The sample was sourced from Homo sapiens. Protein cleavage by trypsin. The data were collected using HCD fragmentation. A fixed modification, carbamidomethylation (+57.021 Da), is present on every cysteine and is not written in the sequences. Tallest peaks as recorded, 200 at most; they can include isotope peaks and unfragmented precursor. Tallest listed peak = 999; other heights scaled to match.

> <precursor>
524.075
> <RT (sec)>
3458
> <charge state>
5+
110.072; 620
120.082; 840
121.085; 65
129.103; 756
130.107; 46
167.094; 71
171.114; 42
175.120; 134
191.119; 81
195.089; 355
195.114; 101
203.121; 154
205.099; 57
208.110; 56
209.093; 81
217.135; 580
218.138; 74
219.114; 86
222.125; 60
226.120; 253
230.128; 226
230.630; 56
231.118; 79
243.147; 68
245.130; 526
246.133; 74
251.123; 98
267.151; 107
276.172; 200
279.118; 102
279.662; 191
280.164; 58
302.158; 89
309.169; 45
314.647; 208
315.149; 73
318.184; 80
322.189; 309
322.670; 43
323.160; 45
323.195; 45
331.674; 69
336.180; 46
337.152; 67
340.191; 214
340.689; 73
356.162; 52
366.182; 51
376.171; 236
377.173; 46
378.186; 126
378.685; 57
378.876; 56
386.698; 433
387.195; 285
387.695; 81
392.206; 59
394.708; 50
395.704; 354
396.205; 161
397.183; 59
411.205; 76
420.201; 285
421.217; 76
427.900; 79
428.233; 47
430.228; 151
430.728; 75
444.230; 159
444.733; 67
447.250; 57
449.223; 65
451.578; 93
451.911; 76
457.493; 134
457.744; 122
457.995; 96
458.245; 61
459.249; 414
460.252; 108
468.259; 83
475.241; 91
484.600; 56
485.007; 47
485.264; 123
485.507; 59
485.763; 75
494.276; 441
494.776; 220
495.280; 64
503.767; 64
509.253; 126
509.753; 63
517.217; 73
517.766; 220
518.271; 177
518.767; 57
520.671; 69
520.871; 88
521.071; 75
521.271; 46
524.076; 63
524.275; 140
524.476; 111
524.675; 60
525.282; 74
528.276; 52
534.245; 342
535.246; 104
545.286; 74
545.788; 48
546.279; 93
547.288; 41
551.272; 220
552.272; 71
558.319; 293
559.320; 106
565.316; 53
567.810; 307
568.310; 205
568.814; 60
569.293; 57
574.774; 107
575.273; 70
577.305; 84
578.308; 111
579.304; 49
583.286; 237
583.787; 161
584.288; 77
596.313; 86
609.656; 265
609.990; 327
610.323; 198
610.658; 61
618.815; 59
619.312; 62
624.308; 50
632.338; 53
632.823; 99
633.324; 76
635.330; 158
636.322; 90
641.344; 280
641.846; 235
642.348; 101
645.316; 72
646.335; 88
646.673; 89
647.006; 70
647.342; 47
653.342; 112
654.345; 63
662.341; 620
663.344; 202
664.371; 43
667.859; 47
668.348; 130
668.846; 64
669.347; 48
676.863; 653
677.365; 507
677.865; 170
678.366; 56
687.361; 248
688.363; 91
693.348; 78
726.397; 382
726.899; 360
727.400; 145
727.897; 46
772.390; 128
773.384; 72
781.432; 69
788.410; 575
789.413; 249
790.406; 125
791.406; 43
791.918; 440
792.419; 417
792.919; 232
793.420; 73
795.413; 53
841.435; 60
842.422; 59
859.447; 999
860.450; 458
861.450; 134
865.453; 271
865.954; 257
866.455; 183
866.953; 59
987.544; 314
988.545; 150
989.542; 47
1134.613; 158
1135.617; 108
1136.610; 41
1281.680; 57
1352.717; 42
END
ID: HGPQNKQPFMVAFFKATEVHFR
Assignment confidence: 0.99
Mods: none
Chemical formula: C122H178N34O29S
Calculated monoisotopic mass: 2615.3220 Da
Matched intensity: 81%
Bond coverage: 19 of 21
Source protein: Bone morphogenetic protein 7 (BMP7, P18075)
Location: 268-289
Measured neutral mass: 2615.339 Da
Residues whose order the peaks leave open: H1-G2, P3-Q4
Annotated peaks: y7+ 859.447; immonium F 120.082; y11++ 676.863; immonium H 110.072; b6+ 662.341; internal PF-CO 217.135; y6+ 788.410; internal PF 245.130; y11++ M+1 677.365; y7+ M+1 860.450; y8++ 494.276; y13++ 791.918; b7-H2O++ 386.698; y13++ M+1 792.419; y3+ 459.249; y12++ 726.397; y12++ M+1 726.899; b2+ 195.089; b7++ 395.704; b5+ 534.245; y15+++ M+1 609.990; y8+ 987.544; y2+ 322.189; y9++ 567.810; y4+ 558.319; b4+ 420.201; y10++ 641.344; y14++ 865.453; y15+++ 609.656; y14++ M+1 865.954; internal PQ 226.120; y6+ M+1 789.413; y5+ 687.361; b10++ 583.286; internal PFM 376.171; y10++ M+1 641.846; y13++ M+2 792.919; y3++ 230.128; b9++ 517.766; y8++ M+1 494.776; y9++ M+1 568.310; b6+ M+1 663.344; internal FK 276.172; y15+++ M+2 610.323; y4++ 279.662; y14++ M+2 866.455; b9++ M+1 518.271; y11++ M+2 677.865; b7++ M+1 396.205; b10++ M+1 583.787; b8++ 444.230; y9+ 1134.613; internal MV-CO 203.121; y7++ 430.228; y8+ M+1 988.545; y12++ M+2 727.400; precursor^5 M+1 524.275; y1+ 175.120; y7+ M+2 861.450; b7-H2O+ 772.390; internal FMV 378.186; b9-NH3++ 509.253; b7+ 790.406; precursor^5 M+2 524.476; y3+ M+1 460.252; y9+ M+1 1135.617; b10-NH3++ 574.774; y4+ M+1 559.320; b5+ M+1 535.246; internal FM 279.118; y10++ M+2 642.348; b11++ 632.823; internal FM-CO 251.123; internal PFMVA 546.279; y11+++ 451.578; internal PFMV 475.241; y5+ M+1 688.363; internal MVA 302.158; precursor-NH3^5 M+1 520.871; internal AF 219.114; y14+++ 577.305; internal PQNK 468.259; internal AF-CO 191.119; internal VAF 318.184; internal MV 231.118; y10+++ 427.900; internal PFMVAF 693.348; b10++ M+2 584.288; b11++ M+1 633.324; y11+++ M+1 451.911; precursor-NH3^5 M+2 521.071; y7++ M+1 430.728; internal PF-CO M+1 218.138; internal PF M+1 246.133; b5-NH3+ 517.217; y13++ M+3 793.420; b6-NH3+ 645.316; a2+ 167.094; b10-NH3++ M+1 575.273; precursor-NH3^5 520.671; b6++ 331.674; internal NK 243.147; b8++ M+1 444.733; internal FMVA 449.223; immonium F M+1 121.085; y8++ M+2 495.280; b9-NH3++ M+1 509.753; precursor^5 524.076; y15+++ M+3 610.658; y7-H2O+ 841.435; y9++ M+2 568.814; precursor^5 M+3 524.675; y14++ M+3 866.953; a4+ 392.206; internal GPQN 397.183; y7-NH3+ 842.422; y4++ M+1 280.164; y10+ 1281.680; y3++ M+1 230.630; y12+++ 484.600; y9+++ 378.876; y11++ M+3 678.366; y10-H2O++ 632.338; y13+++ 528.276; internal AFF 366.182; y6++ 394.708; b11-NH3++ 624.308; y11-H2O++ 667.859; y10+++ M+1 428.233; y8+ M+2 989.542; internal PFM M+1 377.173; precursor-NH3^5 M+3 521.271; y12++ M+3 727.897; y2+ M+1 323.195; b6-NH3++ 323.160; b6-H2O++ 322.670; b7+ M+1 791.406; internal VA 171.114; y11+ 1352.717